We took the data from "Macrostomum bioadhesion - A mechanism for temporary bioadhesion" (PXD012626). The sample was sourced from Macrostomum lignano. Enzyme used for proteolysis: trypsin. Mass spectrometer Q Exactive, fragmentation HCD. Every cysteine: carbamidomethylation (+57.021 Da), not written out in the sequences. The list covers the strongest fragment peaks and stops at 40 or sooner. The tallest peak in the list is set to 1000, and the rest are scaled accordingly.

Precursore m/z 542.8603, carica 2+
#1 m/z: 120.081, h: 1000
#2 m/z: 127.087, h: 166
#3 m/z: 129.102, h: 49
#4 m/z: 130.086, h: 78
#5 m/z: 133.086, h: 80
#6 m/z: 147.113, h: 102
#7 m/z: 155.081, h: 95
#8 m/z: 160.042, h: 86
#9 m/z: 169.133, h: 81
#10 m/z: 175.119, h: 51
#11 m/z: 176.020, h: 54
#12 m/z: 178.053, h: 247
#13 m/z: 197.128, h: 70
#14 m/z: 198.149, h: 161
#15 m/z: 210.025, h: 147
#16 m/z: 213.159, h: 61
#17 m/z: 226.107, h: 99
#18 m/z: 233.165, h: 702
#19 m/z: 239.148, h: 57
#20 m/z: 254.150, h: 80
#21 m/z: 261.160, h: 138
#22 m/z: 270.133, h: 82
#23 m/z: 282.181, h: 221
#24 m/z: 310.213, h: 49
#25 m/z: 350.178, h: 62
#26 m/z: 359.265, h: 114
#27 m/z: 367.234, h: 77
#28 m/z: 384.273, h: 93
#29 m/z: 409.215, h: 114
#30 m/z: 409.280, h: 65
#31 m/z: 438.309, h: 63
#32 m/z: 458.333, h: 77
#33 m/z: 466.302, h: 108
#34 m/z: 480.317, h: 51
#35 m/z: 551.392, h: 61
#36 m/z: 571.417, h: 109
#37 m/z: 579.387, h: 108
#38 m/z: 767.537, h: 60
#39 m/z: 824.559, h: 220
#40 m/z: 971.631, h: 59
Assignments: 147.113: y1 +K, 359.265: y3 +LV, 458.333: y4 +V, 571.417: y5 +L, 767.537: y7 +PV, 384.273: y7(2+), 824.559: y8 +G, 971.631: y9 +F, 261.160: b2 +LF, 129.102: y1-H2O, 130.086: y1-NH3, 233.165: a2, 127.087: internal GP-CO, 155.081: internal GP, 169.133: internal PV-CO, 197.128: internal PV, 213.159: internal VL, 254.150: internal GPV, 310.213: internal PVL, 367.234: internal GPVL, 409.280: internal PVLV, 120.081: immonium F
Peptide call: LFGPVLVLVK
ID confidence: high
Modified residues: none | Chemical formula: C55H93N11O11 | Theoretical neutral mass: 1083.7056 Da | Precursor mass error: +0.4 ppm | Matched intensity: 66% | Measured neutral mass: 1083.706 Da